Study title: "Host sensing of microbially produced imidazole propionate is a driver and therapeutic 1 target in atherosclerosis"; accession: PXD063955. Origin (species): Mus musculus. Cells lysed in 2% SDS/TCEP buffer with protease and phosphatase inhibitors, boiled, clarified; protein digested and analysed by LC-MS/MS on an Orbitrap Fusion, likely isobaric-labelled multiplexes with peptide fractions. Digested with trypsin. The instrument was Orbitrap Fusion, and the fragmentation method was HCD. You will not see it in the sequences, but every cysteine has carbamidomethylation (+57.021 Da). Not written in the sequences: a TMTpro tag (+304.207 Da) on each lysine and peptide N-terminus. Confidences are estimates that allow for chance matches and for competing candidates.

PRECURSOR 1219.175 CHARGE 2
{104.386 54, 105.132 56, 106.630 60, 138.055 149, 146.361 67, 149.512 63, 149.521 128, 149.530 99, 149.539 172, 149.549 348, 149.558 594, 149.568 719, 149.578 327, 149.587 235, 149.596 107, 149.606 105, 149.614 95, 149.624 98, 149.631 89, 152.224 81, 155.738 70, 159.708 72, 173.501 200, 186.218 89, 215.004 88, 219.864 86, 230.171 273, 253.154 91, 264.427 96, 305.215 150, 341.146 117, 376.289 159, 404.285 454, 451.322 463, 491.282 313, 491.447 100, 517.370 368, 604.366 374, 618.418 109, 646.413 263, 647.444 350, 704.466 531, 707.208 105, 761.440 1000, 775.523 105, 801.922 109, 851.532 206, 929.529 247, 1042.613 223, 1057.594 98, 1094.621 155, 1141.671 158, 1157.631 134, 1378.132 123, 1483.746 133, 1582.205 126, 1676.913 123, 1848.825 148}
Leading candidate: VLEDPAIVSDENFGPVK
Match confidence: firm
PTMs: only the fixed ones
Molecular formula: C98[13C]14H179N21[15N]4O34
Monoisotopic mass: 2436.3397 Da
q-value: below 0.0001
From protein: NAD kinase (Nadk, P58058)
Protein's organism: Mus musculus
Precursor neutral mass: 2436.335 Da
Fragment ions: 305.215 intact tag; 376.289 a1; 404.285 b1; 451.322 y1; 517.370 b2; 618.418 a3; 646.413 b3; 647.444 y3; 704.466 y4; 761.440 b4; 851.532 y5; 929.529 b6; 1042.613 b7; 1094.621 y7; 1676.913 y13